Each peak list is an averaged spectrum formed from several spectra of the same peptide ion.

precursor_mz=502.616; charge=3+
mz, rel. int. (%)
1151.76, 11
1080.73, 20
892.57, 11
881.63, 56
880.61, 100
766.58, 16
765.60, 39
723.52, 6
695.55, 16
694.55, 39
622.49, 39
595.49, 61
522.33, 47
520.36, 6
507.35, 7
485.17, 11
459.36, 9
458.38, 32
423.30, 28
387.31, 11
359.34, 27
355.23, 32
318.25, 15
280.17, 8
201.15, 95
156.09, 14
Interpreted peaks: y(3) +VLK = 359.34, y(4) +V = 458.38, y(5) +H = 595.49, y(6) +V = 694.55, y(7) +A = 765.60, y(8) +D = 880.61, y(10) +TV = 1080.73, y(11) +A = 1151.76, b(4) = 355.23, b(8)-H2O = 723.52, y(4) isotope = 459.36, y(6) isotope = 695.55, y(7) isotope = 766.58, y(8) isotope = 881.63
Top hit: GPAEATVDAVHVVLK (secure, 99%)
PTMs: none; Calculated monoisotopic mass: 1504.8249 Da; Explained intensity: 61%; Residues the ladder does not order: G1-E4, T6-V7, V13-K15

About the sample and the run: The sample is from Zea mays. Dissociation method: HCD. The fragment scans are low resolution (about ±0.5 m/z).